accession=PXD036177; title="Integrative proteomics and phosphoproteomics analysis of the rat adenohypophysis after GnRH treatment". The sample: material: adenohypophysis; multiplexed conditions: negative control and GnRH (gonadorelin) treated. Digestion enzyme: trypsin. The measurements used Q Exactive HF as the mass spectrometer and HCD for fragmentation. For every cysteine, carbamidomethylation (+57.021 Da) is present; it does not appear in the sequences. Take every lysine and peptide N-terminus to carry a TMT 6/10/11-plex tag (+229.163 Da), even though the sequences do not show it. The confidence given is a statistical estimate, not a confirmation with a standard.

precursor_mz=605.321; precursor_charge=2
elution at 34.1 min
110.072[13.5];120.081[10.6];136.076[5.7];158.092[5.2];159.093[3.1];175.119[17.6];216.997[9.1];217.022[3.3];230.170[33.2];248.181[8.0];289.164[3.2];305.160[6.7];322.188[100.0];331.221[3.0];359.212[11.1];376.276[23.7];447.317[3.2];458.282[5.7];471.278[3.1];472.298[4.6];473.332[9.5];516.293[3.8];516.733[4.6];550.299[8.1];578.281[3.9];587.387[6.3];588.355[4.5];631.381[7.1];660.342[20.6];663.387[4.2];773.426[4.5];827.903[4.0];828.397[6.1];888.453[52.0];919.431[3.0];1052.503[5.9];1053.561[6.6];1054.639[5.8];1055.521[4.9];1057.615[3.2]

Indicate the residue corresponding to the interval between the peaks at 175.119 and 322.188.
The difference is 147.069, which corresponds to phenylalanine (F), residue mass 147.068.

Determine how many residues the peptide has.
8 amino acid residues.

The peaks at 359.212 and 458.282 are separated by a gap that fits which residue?
The gap is 99.070, which matches valine (V), residue mass 99.068.

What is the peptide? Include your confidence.
1. EVSDLDFR, good
2. DLSDLDFR, speculative

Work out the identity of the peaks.
y2: 322.188
b6: 888.453
whole tag: 230.170
b4: 660.342
y1: 175.119
b1: 359.212
imm. F: 120.081
y4: 550.299
y2-NH3: 305.160
b2: 458.282
y1-NH3: 158.092
b5: 773.426
a1: 331.221

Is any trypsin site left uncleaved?
Zero.

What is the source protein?
RNA binding motif protein 6 (Rbm6, A0A8I6A326), residues 220 to 227.

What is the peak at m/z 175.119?
m/z 175.119 is labelled y1, which refers to the last residue (R), charge 1+.